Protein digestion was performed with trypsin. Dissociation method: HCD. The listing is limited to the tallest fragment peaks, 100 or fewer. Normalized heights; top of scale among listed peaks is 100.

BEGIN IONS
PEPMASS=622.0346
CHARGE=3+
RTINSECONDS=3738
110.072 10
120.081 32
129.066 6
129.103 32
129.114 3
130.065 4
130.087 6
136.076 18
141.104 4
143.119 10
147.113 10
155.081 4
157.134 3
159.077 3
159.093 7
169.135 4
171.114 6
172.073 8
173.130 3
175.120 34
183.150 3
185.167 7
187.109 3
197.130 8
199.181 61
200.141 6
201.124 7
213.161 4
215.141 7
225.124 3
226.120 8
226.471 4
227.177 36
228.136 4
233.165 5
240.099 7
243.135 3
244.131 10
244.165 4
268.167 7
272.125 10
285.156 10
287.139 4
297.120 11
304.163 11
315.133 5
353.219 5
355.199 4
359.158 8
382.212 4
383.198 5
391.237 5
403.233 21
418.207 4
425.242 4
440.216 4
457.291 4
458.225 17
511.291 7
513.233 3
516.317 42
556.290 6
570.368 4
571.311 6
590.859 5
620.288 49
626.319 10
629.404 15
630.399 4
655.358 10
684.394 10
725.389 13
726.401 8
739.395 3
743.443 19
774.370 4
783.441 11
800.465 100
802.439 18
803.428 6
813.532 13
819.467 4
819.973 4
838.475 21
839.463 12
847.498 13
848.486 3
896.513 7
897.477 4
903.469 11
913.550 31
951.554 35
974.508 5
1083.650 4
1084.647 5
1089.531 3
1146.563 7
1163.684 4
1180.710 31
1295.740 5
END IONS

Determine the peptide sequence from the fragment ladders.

The precursor m/z of 622.0346 at charge 3+ translates to a neutral mass of 1863.082 Da.

y series (read from the C-terminus; start 19.018, water plus a proton):
y1 175.120: +156.102 = R
y2 304.163: +129.043 = E
y3 403.233: +99.070 = V
y4 516.317: +113.084 = L/I
y5 629.404: +113.087 = L/I
y6 743.443: +114.039 = N
y7 800.465: +57.022 = G
y8 913.550: +113.085 = L/I
y10 1083.650: +170.100 = a gap, perhaps A + V, or G + L/I
y11 1180.710: +97.060 = P
y12 1295.740: +115.030 = D
Remaining mass between the last y ion and MH+: 568.35 = an unassigned stretch

Reading from the N-terminal end, the b series starts at a proton (1.007):
b2 227.177: +226.170 = possibly L/I + L/I
b(n) 684.394: +457.217 = an unassigned stretch
b(n) 838.475: +154.081 = a gap, perhaps G + P
b(n) 951.554: +113.079 = L/I

From b 227.177, y 1295.740 and the neutral mass: 342.18 = a gap, perhaps R + W
From b 838.475, y 1083.650 and the neutral mass: 57.03 = G

Reading, N- to C-terminus: [226.170 Da][342.18 Da]DPGLLGNLLVER (unresolved stretches are given as masses). Mass does not tell L from I, so L stands for either.

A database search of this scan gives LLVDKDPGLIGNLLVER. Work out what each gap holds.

The gap of 226.170 is LL, calculated 226.168.
The gap of 342.18 is VDK, calculated 342.190.
The whole peptide comes to 1863.083 Da, against 1863.082 measured.

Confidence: 0.99
Labelled peaks: y1 +R = 175.120 | y2 +E = 304.163 | y3 +V = 403.233 | y4 +L = 516.317 | y5 +L = 629.404 | y6 +N = 743.443 | y7 +G = 800.465 | y8 +I = 913.550 | y10 +GL = 1083.650 | y11 +P = 1180.710 | y11 2+ = 590.859 | y12 +D = 1295.740 | y15 2+ +VDK = 819.467 | b2 +LL = 227.177 | b6 = 684.394 | b8 +PG = 838.475 | b9 +L = 951.554 | y2-NH3 = 287.139 | y7-NH3 = 783.441 | y11-NH3 = 1163.684 | a2 = 199.181 | int. GL-CO = 143.119 | int. PG = 155.081 | int. GL = 171.114 | int. GN = 172.073 | int. LV-CO = 185.167 | int. NL-CO = 200.141 | int. LV = 213.161 | int. NL = 228.136 | int. DK = 244.131 | int. PGL = 268.167 | int. IGN = 285.156 | int. DKD = 359.158 | int. VDKD = 458.225 | immonium R = 129.114 | y15 2+ isotope = 819.973 | y10 isotope = 1084.647